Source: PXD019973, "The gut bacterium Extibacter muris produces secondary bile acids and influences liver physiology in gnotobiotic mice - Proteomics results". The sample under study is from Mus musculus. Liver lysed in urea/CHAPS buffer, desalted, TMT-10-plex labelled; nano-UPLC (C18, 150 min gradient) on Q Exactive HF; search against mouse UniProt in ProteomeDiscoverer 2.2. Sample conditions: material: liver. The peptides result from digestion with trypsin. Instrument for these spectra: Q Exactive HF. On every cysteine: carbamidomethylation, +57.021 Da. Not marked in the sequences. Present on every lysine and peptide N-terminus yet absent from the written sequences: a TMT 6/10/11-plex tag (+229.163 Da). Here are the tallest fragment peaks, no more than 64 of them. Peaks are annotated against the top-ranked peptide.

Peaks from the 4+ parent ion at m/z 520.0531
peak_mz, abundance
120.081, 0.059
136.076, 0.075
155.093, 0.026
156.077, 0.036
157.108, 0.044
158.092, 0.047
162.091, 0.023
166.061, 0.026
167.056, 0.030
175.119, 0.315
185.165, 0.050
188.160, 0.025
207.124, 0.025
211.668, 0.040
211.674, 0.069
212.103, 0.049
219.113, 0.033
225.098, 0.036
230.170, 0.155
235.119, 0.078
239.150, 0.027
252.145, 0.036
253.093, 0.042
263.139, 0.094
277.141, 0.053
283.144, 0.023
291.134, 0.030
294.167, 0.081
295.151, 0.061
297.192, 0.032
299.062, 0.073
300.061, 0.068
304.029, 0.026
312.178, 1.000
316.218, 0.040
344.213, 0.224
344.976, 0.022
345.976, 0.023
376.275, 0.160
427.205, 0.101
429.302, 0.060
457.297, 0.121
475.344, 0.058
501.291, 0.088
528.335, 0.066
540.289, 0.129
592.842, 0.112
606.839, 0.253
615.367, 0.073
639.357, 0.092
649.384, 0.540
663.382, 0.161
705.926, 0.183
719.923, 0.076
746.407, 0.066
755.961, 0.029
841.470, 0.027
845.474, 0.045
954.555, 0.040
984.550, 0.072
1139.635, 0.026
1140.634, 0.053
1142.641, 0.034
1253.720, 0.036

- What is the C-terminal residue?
  Arginine (R)

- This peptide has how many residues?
  The peptide is 17 residues long.

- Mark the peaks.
  175.119 y1 +R, 312.178 y2 +H, 427.205 y3 +D, 540.289 y4 +I, 639.357 y5 +V, 344.213 b1 +N, 457.297 b2 +I, 528.335 b3 +A, 615.367 b4 +S, 746.407 b5 +M, 845.474 b6 +V, 501.291 b7(2+) +R, 606.839 b10(2+) +PGG, 663.382 b11(2+) +L, 719.923 b12(2+) +L, 157.108 y1-18, 158.092 y1-17, 294.167 y2-18, 295.151 y2-17, 984.550 b7-17, 316.218 a1, 429.302 a2, 212.103 internal PGG, 225.098 internal DH-28, 253.093 internal DH, 230.170 cleaved tag

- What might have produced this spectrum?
  NIASMVRPGGLLVIDHR
Probability correct: 0.99

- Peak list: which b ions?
  b1, b2, b3, b4, b5, b6, b7, b10, b11 and b12.

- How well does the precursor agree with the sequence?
  The calculated m/z is 520.0530, so the error is +0.2 ppm.

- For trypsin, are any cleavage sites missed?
  No.